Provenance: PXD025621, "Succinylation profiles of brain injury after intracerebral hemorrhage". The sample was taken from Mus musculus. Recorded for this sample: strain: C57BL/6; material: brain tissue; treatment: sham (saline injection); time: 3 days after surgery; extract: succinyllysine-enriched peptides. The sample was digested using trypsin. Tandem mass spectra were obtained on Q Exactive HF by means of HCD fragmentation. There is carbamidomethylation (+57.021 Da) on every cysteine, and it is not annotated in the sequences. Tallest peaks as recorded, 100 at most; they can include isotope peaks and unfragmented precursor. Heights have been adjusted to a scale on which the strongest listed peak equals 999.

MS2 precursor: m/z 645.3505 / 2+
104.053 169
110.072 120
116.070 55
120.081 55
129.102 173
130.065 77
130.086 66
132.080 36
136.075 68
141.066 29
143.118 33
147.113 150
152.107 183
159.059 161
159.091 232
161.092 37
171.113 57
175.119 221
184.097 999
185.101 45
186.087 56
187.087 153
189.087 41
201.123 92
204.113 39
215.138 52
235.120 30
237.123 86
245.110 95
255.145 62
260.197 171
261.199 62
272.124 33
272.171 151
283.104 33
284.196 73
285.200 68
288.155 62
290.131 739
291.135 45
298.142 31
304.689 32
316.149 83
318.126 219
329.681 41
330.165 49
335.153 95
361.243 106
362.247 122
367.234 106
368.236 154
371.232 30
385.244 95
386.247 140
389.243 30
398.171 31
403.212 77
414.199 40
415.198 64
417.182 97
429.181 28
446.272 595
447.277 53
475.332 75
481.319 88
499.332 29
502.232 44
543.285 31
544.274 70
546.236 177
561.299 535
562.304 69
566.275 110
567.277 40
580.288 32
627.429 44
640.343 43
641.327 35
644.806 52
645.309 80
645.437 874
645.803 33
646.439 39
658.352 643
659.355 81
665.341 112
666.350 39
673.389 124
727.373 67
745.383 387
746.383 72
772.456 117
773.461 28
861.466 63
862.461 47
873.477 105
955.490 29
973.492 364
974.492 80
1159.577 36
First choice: STTK[Succinyl]VGNIEIK
ID confidence: fairly confident
Modifications: succinylation on K4; Error: -0.8 ppm; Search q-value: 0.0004; Order not shown by the fragments: S1-T2, G6-I8
Explained peaks: 129.102 = y1-H2O; 130.086 = y1-NH3; 147.113 = y1; 161.092 = a2; 189.087 = b2; 260.197 = y2; 261.199 = y2 13C; 272.124 = b3-H2O; 290.131 = b3; 291.135 = b3 13C; 371.232 = y3-H2O; 389.243 = y3; 673.389 = y6; 772.456 = y7; 773.461 = y7 13C